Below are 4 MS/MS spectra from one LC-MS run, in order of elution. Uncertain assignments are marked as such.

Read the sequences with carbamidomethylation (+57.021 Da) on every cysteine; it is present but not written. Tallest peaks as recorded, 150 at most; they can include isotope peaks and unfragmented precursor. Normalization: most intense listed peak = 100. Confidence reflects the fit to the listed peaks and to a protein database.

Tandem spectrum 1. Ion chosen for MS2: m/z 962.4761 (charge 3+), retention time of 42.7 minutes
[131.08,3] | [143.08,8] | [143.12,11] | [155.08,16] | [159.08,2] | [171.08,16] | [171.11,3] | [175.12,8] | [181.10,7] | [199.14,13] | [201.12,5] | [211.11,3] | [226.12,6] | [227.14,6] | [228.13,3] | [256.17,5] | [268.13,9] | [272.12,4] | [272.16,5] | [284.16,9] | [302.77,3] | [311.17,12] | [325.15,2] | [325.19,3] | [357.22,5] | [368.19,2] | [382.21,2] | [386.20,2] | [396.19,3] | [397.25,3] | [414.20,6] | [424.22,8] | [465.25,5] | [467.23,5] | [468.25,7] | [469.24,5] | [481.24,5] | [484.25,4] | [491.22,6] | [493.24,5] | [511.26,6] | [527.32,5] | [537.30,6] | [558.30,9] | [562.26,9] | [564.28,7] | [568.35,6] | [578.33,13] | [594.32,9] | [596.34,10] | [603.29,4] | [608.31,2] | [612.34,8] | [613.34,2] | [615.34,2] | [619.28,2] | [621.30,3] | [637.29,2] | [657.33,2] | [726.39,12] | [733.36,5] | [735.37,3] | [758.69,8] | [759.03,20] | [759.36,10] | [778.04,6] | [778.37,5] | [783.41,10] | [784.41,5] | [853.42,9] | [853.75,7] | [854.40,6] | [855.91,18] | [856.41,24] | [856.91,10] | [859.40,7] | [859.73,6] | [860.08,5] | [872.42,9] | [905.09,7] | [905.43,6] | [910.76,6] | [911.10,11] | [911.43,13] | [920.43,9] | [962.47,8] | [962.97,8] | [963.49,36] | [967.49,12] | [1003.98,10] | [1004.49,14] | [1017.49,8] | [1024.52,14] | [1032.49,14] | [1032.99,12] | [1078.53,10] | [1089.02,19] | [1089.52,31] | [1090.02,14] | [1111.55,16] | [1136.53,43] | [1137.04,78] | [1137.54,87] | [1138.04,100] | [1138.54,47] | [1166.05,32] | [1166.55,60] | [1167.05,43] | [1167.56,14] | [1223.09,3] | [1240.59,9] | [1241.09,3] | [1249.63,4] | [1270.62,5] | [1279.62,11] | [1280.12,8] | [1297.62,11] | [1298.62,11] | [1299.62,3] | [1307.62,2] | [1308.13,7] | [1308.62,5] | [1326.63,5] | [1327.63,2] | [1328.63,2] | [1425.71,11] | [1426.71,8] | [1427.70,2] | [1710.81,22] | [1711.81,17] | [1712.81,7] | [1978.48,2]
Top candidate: GLTGP(+15.99)IGPP(+15.99)GPAGAP(+15.99)GDKGESGPSGPAGPTGAR (75%)
Annotated peaks: 143.12 [a2], 171.11 [b2], 175.12 [y1], 226.12 [internal GPA], 268.13 [internal GPP(+15.99)], 272.12 [internal TGP(+15.99)], 272.16 [b3], 284.16 [internal GP(+15.99)I], 311.17 [b4-H2O], 325.15 [internal GPP(+15.99)G], 396.19 [internal P(+15.99)GPAG], 414.20 [internal P(+15.99)GDK], 424.22 [b5-H2O], 467.23 [internal P(+15.99)GPAGA], 481.24 [internal PAGPTG], 484.25 [y11 2+], 493.24 [internal PP(+15.99)GPAG], 537.30 [b6-H2O], 558.30 [y6], 594.32 [b7-H2O], 612.34 [b7], 613.34 [b7 isotope], 726.39 [y8], 783.41 [y9], 784.41 [y9 isotope], 853.42 [y10-NH3], 855.91 [y19 2+], 856.41 [y19 2+ isotope], 856.91 [y19 2+ 2nd isotope], 962.47 [p 3+], 967.49 [y11], 1003.98 [y23 2+], 1004.49 [y23 2+ isotope], 1024.52 [y12], 1032.49 [y24 2+], 1032.99 [y24 2+ isotope], 1089.02 [y25 2+], 1089.52 [y25 2+ isotope], 1090.02 [y25 2+ 2nd isotope], 1111.55 [y13], 1166.05 [y27 2+], 1166.55 [y27 2+ isotope], 1167.05 [y27 2+ 2nd isotope], 1167.56 [y27 2+ 3rd isotope], 1240.59 [y14], 1270.62 [y29-NH3 2+], 1297.62 [y15], 1298.62 [y30-H2O 2+], 1425.71 [y16], 1426.71 [y16 isotope], 1710.81 [y19], 1711.81 [y19 isotope], 1712.81 [y19 2nd isotope]

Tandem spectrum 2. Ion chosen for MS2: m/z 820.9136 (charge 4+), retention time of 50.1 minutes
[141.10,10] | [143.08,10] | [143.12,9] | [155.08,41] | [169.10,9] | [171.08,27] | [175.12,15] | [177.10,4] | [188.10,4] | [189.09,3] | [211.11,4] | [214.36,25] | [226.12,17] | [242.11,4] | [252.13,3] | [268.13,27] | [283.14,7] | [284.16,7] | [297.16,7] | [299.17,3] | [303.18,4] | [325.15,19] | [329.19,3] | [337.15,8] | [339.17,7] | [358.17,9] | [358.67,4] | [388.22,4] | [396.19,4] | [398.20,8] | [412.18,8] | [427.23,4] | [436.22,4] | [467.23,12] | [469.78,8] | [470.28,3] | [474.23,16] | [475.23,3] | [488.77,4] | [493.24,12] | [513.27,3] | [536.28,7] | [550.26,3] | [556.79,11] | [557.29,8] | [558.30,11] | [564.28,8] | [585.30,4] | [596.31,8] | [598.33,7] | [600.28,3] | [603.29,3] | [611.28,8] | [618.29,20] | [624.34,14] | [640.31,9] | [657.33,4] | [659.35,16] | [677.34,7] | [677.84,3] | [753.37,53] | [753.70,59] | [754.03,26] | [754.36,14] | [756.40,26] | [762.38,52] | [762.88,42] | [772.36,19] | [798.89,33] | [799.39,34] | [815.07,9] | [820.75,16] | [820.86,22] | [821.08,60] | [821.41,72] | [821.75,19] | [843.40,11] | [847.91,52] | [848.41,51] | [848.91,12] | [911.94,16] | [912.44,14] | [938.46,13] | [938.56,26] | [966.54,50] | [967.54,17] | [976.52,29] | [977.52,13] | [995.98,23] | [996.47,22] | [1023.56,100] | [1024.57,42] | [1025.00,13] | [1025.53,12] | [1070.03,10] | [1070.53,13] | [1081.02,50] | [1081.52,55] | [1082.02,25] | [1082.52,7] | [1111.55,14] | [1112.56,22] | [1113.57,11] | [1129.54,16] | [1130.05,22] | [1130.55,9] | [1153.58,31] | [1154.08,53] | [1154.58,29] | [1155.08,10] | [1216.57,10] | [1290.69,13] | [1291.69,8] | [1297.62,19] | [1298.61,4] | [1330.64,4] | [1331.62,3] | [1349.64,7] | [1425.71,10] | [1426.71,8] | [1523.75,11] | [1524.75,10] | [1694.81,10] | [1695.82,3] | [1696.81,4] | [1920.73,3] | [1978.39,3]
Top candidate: DGVRGLTGPIGPP(+15.99)GPAGAPGDKGESGPSGPAGPTGAR (40%)
Annotated peaks: 175.12 [y1], 226.12 [internal GPA], 242.11 [internal SGP], 268.13 [internal GPP(+15.99)], 283.14 [internal GPAG], 297.16 [internal PAGA], 303.18 [y3], 325.15 [internal GPP(+15.99)G], 339.17 [internal P(+15.99)GPA], 358.17 [internal GDKG], 396.19 [internal P(+15.99)GPAG], 398.20 [internal PGDK], 427.23 [b9 2+], 436.22 [internal PP(+15.99)GPA], 467.23 [internal P(+15.99)GPAGA], 493.24 [internal PP(+15.99)GPAG], 558.30 [y6], 598.33 [b6], 640.31 [y15-H2O 2+], 753.37 [y26 3+], 753.70 [y26 3+ isotope], 754.03 [y26 3+ 2nd isotope], 754.36 [y26 3+ 3rd isotope], 756.40 [b8], 772.36 [y27 3+], 847.91 [y19 2+], 848.41 [y19 2+ isotope], 848.91 [y19 2+ 2nd isotope], 911.94 [y21 2+], 912.44 [y21 2+ isotope], 966.54 [b10], 967.54 [b10 isotope], 995.98 [y23 2+], 1023.56 [b11], 1024.57 [b11 isotope], 1081.02 [y25 2+], 1081.52 [y25 2+ isotope], 1082.02 [y25 2+ 2nd isotope], 1082.52 [y25 2+ 3rd isotope], 1111.55 [y13], 1129.54 [y26 2+], 1130.05 [y26 2+ isotope], 1130.55 [y26 2+ 2nd isotope], 1290.69 [b14], 1291.69 [b14 isotope], 1297.62 [y15], 1298.61 [y15 isotope], 1425.71 [y16], 1426.71 [y16 isotope], 1694.81 [y19], 1695.82 [y19 isotope]

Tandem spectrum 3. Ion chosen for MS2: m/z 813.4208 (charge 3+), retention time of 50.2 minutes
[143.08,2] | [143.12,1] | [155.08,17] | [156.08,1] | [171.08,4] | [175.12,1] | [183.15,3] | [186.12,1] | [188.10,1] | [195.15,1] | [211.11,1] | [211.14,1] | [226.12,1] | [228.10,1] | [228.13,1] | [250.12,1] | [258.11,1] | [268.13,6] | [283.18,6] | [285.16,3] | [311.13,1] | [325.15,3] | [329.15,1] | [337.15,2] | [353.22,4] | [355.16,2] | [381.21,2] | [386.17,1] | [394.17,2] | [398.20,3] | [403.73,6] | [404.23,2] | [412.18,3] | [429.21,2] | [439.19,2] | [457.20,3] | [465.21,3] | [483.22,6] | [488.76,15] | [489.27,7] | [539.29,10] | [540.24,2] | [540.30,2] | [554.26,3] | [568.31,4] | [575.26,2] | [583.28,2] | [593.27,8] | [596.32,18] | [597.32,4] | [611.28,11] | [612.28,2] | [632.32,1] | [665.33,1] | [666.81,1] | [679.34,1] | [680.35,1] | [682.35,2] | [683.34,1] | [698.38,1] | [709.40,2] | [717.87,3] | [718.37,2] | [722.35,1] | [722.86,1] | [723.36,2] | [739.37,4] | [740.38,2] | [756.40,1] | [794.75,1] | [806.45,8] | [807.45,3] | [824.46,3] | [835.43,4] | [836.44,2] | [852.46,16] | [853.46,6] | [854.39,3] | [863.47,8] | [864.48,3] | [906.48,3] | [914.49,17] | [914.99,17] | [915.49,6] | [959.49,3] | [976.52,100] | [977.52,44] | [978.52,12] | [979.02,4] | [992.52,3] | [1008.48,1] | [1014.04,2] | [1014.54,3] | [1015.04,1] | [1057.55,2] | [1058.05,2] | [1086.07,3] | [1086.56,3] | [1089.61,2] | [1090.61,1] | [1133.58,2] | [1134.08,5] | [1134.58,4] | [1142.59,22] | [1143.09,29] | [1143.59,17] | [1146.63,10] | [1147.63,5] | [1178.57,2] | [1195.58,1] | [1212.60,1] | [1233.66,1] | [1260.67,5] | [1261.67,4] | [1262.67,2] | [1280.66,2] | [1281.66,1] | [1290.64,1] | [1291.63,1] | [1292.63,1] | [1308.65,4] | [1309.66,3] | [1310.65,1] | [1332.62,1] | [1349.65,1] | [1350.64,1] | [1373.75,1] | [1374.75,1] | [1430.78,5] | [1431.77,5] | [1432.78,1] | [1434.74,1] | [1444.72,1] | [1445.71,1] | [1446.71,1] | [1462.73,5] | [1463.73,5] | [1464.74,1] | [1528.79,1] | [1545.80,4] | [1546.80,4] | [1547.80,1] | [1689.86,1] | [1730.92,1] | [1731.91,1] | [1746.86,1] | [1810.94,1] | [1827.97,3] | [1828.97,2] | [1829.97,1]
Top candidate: GPP(+15.99)GSAGAPGKDGLNGLP(+15.99)GPIGPP(+15.99)GPR (65%)
Annotated peaks: 143.08 [internal P(+15.99)G-CO], 155.08 [b2], 156.08 [b2 isotope], 171.08 [internal P(+15.99)G], 175.12 [y1], 183.15 [internal PI-CO], 186.12 [internal GK], 211.11 [internal PP(+15.99)], 211.14 [internal PI], 226.12 [internal GAP], 228.13 [internal LN], 250.12 [b3-H2O], 258.11 [internal P(+15.99)GS], 268.13 [b3], 283.18 [internal PGK], 285.16 [internal GLN], 325.15 [b4], 329.15 [internal P(+15.99)GSA], 355.16 [internal PP(+15.99)GS], 381.21 [internal LP(+15.99)GP], 386.17 [internal P(+15.99)GSAG], 394.17 [b5-H2O], 398.20 [internal PGKD], 403.73 [y8 2+], 404.23 [y8 2+ isotope], 412.18 [b5], 457.20 [internal P(+15.99)GSAGA], 465.21 [b6-H2O], 483.22 [b6], 488.76 [y10 2+], 489.27 [y10 2+ isotope], 539.29 [y5], 540.24 [b7], 540.30 [y5 isotope], 568.31 [internal PGKDGL], 583.28 [a8], 593.27 [b8-H2O], 596.32 [y6], 597.32 [y6 isotope], 611.28 [b8], 666.81 [b16-NH3 2+], 709.40 [y7], 722.86 [b17-H2O 2+], 723.36 [b17-NH3 2+], 806.45 [y8], 807.45 [y8 isotope], 863.47 [y9], 864.48 [y9 isotope], 914.49 [y19 2+], 914.99 [y19 2+ isotope], 915.49 [y19 2+ 2nd isotope], 959.49 [y10-NH3], 976.52 [y10], 977.52 [y10 isotope], 978.52 [y10 2nd isotope], 1008.48 [b12], 1014.04 [y22 2+], 1014.54 [y22 2+ isotope], 1015.04 [y22 2+ 2nd isotope], 1057.55 [y23 2+], 1058.05 [y23 2+ isotope], 1086.07 [y24 2+], 1086.56 [y24 2+ isotope], 1089.61 [y11], 1090.61 [y11 isotope], 1133.58 [y25-H2O 2+], 1134.08 [y25-NH3 2+], 1134.58 [y25-NH3 2+ isotope], 1142.59 [y25 2+], 1143.09 [y25 2+ isotope], 1143.59 [y25 2+ 2nd isotope], 1146.63 [y12], 1147.63 [y12 isotope], 1178.57 [b14], 1260.67 [y13], 1261.67 [y13 isotope], 1262.67 [y13 2nd isotope], 1332.62 [b16-NH3], 1349.65 [b16], 1350.64 [b16 isotope], 1373.75 [y14], 1374.75 [y14 isotope], 1430.78 [y15], 1431.77 [y15 isotope], 1432.78 [y15 2nd isotope], 1434.74 [a17], 1444.72 [b17-H2O], 1445.71 [b17-NH3], 1446.71 [b17-NH3 isotope], 1462.73 [b17], 1463.73 [b17 isotope], 1464.74 [b17 2nd isotope], 1528.79 [y16-NH3], 1545.80 [y16], 1546.80 [y16 isotope], 1547.80 [y16 2nd isotope], 1730.92 [y18], 1731.91 [y18 isotope], 1810.94 [y19-NH3], 1827.97 [y19], 1828.97 [y19 isotope], 1829.97 [y19 2nd isotope]

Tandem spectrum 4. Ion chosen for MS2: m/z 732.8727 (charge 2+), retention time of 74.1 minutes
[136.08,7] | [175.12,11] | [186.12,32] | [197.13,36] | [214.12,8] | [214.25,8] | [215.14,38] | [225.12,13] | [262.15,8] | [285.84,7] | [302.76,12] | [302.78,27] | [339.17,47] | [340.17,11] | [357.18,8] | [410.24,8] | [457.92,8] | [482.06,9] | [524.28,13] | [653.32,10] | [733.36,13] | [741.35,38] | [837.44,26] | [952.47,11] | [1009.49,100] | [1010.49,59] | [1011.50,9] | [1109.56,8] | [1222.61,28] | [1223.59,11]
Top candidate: Q(+0.98)INVGN(+0.98)ALEYVSR (75%); or QIN(+0.98)VGN(+0.98)ALEYVSR (25%)
Same sequence; the site is what is uncertain.
Annotated peaks under the best match: 136.08 [immonium Y], 175.12 [y1], 186.12 [internal NV-CO], 214.12 [internal NV], 215.14 [a2], 225.12 [b2-H2O], 262.15 [y2], 339.17 [b3-H2O], 340.17 [b3-H2O isotope], 357.18 [b3], 524.28 [y4], 653.32 [y5], 837.44 [y7], 952.47 [y8], 1009.49 [y9], 1010.49 [y9 isotope], 1011.50 [y9 2nd isotope], 1222.61 [y11]

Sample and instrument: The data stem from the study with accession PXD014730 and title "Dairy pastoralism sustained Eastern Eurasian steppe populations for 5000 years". Organism of origin: Homo sapiens. Sample conditions: material: dental calculus; extract: demineralized, SP3 protein extraction. The protein sample was treated with trypsin for digestion. MS used: Q Exactive.